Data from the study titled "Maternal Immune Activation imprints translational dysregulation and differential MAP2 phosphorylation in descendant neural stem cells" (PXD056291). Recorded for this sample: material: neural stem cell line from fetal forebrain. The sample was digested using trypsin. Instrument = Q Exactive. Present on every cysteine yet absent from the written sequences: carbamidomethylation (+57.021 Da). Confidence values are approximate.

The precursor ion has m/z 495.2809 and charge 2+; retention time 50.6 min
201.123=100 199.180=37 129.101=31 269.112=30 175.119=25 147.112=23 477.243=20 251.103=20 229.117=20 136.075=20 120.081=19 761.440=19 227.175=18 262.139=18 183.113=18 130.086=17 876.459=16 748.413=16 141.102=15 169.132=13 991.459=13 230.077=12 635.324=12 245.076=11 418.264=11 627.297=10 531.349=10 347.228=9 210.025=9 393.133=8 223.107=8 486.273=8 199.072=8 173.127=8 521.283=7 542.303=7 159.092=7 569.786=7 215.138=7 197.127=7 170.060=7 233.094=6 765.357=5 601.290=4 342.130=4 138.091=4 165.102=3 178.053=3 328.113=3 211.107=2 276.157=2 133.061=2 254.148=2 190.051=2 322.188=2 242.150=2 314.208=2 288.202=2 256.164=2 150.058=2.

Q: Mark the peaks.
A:
y1	147.112
y3	347.228
y4	418.264
y5	531.349
y7	761.440
y8	876.459
b2	229.117
y1-H2O	129.101
y1-NH3	130.086
y6-NH3++	322.188
b2-H2O	211.107
a2	201.123
precursor-H2O++	486.273

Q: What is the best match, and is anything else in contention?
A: IDTEIASLK, probability 99%

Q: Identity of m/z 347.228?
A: That peak, m/z 347.228, is y3: the last 3 residues (SLK), charge 1+.

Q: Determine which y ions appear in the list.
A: y1, y3, y4, y5, y7 and y8.

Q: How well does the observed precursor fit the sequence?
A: Calculation gives m/z 495.2793, hence an error of +3.2 ppm.